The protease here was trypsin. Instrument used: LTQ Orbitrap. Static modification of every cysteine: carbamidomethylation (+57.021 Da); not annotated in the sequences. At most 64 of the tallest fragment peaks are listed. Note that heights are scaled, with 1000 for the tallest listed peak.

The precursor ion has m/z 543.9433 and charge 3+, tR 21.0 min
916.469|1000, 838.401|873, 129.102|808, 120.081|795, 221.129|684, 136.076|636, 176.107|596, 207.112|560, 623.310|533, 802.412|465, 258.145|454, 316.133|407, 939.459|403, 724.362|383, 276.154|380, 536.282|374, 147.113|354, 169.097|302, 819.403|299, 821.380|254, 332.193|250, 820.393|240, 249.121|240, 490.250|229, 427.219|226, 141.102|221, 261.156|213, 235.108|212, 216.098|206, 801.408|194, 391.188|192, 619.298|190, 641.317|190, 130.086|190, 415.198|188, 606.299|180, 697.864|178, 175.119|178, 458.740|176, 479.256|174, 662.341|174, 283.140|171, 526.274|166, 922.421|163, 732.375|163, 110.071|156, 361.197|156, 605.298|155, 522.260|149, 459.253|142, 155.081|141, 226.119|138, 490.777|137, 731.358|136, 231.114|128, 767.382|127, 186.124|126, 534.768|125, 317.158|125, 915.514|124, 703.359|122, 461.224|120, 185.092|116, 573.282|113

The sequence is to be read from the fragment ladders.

Precursor (3+) at m/z 543.9433: neutral mass 1628.808 Da.

The y-ion series, read from the C-terminus, with a start of 19.018 (water plus a proton):
y1 147.113: +128.095 = K
y2 276.154: +129.041 = E
y3 391.188: +115.034 = D
y4 490.250: +99.062 = V
y5 619.298: +129.048 = E
y6 732.375: +113.077 = L/I
y7 819.403: +87.028 = S
y8 916.469: +97.066 = P
Taking the last y ion from MH+ leaves 713.35 = a gap of unknown composition

For the b series, read from the N-terminus and start from a proton (1.007):
b2 169.097: +168.090 = perhaps A + P (order unknown)
b3 316.133: +147.036 = M(+15.99)
b4 415.198: +99.065 = V

The complement of y 916.469 lies 299.16 from b 415.198: perhaps L/I + W (order unknown)

Result: (168.090 Da)M[+15.9949]V(299.16 Da)PSLEVDEK, incomplete where a mass is shown. Leu and Ile weigh the same, so both are written L.

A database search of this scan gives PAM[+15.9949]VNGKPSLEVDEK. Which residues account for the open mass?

168.090 = PA (calculated 168.090)
299.16 = NGK (calculated 299.159)
Peptide mass: 1628.808 Da (calculated).

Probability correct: 99%
Identified fragments:
  916.47 y(8)
  129.10 y(1)-H2O
  258.15 y(2)-H2O
  316.13 b(3)
  276.15 y(2)
  147.11 y(1)
  169.10 b(2)
  819.40 y(7)
  490.25 y(4)
  427.22 internal PSLE
  141.10 a(2)
  801.41 y(7)-H2O
  391.19 y(3)
  619.30 y(5)
  641.32 internal PSLEVD
  130.09 y(1)-NH3
  415.20 b(4)
  458.74 y(8)²⁺
  732.38 y(6)
  731.36 y(13)²⁺